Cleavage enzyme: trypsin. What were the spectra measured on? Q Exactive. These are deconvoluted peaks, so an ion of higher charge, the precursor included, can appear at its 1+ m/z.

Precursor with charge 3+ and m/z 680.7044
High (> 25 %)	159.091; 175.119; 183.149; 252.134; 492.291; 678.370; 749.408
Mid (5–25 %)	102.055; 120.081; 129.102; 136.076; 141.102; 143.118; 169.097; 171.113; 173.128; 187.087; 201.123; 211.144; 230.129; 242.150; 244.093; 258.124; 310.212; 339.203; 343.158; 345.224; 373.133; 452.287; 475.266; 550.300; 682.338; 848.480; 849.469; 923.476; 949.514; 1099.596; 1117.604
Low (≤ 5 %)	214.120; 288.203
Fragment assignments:
- y1+ +R, 175.119
- y2+ +L, 288.203
- y3+ +G, 345.224
- y4+ +F, 492.291
- y5+ +W, 678.370
- y6+ +A, 749.408
- y7+ +V, 848.480
- y8+ +T, 949.514
- y8++, 475.266
- y10+ +PA, 1117.604
- b3+ +AGL, 242.150
- b4+ +P, 339.203
- b5+ +I, 452.287
- b9+, 923.476
- y10-H2O+, 1099.596
- y10-H2O++, 550.300
- int PA-CO, 141.102
- int GL-CO, 143.118
- int PA, 169.097
- int GL, 171.113
- int TV-CO, 173.128
- int LP-CO, 183.149
- int TV, 201.123
- int LP, 211.144
- int VN, 214.120
- int AW-CO, 230.129
- int NE, 244.093
- int AW, 258.124
- int PIV, 310.212
- int VNE, 343.158
- int NEE, 373.133
- int PIVNEE, 682.338
- E immonium, 102.055
- F immonium, 120.081
- W immonium, 159.091
Assignment: AGLPIVNEEPATVAWFGLR (prob. 99%)
PTMs: none | Error: +3.6 ppm | Matched intensity: 91% | Measured neutral mass: 2039.091 Da